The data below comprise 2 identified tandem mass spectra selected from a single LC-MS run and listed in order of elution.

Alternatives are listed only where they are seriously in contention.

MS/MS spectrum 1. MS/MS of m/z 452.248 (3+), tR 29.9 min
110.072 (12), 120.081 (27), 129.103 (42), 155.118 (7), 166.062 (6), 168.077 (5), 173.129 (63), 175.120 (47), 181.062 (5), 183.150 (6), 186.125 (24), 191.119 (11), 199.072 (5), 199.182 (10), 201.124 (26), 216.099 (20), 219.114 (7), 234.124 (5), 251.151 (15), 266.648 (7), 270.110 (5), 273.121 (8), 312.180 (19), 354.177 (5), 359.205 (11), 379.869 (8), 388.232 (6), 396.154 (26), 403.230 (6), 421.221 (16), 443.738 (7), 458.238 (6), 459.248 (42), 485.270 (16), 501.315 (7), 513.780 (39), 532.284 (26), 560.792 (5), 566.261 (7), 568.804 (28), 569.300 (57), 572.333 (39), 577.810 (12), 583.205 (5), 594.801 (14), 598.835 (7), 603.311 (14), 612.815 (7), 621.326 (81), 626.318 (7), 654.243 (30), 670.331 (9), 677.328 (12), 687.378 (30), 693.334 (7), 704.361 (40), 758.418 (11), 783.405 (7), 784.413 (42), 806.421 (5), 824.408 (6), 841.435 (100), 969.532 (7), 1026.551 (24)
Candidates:
#1 LSQGKGPDIFHR (very high, 99%)
Chemical formula: C60H95N19O17 | Organism: Homo sapiens
Peak annotations: 841.435 y_7, 621.326 y_11++, 173.129 a_2, 569.300 y_10-NH3++, 175.120 y_1, 784.413 y_6, 459.248 y_3, 513.780 y_9++, 572.333 y_4, 568.804 y_10-H2O++, 120.081 immonium F, 201.124 b_2, 186.125 GK internal, 1026.551 y_9, 216.099 SQ internal, 312.180 y_2, 485.270 y_8++, 421.221 y_7++, 577.810 y_10++, 110.072 immonium H, 670.331 y_5-NH3, 273.121 SQG internal, 612.815 y_11-NH3++, 969.532 y_8, 783.405 b_8, 824.408 y_7-NH3, 270.110 GPD internal

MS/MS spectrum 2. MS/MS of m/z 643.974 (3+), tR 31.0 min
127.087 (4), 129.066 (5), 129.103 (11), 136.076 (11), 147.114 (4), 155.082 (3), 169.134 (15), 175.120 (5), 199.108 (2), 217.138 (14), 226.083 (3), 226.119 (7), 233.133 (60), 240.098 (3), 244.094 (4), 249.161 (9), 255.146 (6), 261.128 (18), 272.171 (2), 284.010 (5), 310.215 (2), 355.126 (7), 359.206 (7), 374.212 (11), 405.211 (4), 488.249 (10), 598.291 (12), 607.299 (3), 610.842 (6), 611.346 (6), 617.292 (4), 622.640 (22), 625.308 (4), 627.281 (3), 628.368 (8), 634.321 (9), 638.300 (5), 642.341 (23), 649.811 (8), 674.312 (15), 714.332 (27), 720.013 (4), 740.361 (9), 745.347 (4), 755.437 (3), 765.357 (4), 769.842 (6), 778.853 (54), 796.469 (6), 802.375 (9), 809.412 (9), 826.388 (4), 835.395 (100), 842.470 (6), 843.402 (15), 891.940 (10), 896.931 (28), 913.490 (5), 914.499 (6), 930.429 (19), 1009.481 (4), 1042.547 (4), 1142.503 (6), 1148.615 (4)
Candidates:
#1 M(ox)ILEERPDGAGAGEESPR (very high, 99%)
Chemical formula: C78H128N24O31S | Organism: Homo sapiens
Peak annotations: 835.395 y_16++, 233.133 a_2, 778.853 y_15++, 714.332 y_14++, 622.640 p-CH4SO+++, 930.429 y_10, 261.128 b_2, 674.312 y_6, 374.212 b_3, 488.249 y_4, 891.940 y_17++, 802.375 y_8, 649.811 y_13++, 359.206 y_3, 769.842 y_15-H2O++, 1142.503 y_12, 255.146 y_2-NH3, 638.300 p-NH3+++, 175.120 y_1, 129.066 GA internal, 244.094 DGA internal, 617.292 y_5, 826.388 y_16-H2O++, 745.347 y_7, 272.171 y_2, 310.215 b_3-CH4SO

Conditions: Species: Homo sapiens. The digest was prepared with trypsin. Fragmentation used: HCD.